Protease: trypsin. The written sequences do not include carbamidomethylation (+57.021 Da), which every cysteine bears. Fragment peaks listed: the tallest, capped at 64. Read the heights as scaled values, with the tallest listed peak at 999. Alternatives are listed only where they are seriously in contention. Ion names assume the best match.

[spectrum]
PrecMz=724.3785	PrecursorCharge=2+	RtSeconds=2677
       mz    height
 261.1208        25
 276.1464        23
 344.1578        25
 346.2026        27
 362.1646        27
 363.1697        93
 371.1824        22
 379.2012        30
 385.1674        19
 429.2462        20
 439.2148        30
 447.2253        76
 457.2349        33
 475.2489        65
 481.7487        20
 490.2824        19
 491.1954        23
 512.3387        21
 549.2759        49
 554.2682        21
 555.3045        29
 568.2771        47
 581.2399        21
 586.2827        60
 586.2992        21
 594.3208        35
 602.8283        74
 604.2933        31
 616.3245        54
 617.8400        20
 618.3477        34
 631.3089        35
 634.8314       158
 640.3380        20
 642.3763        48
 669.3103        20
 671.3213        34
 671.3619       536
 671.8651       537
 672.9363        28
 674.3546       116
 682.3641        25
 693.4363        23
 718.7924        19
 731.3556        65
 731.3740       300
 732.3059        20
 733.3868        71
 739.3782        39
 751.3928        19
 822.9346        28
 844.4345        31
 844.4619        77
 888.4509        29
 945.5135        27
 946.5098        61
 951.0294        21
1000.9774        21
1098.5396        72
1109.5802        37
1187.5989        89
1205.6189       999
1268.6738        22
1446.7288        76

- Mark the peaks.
  - 447.23: y4
- 674.35: y7
- 731.37: y8
- 844.46: y9
- 945.51: y10
- 1205.62: y12
- 604.29: b5
- 888.45: b9
- 1187.60: y12-H2O
- 586.28: b5-H2O
- 475.25: int LPYT

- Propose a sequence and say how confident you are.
  ELPYTIGGGIGQSR (prob. 0.99)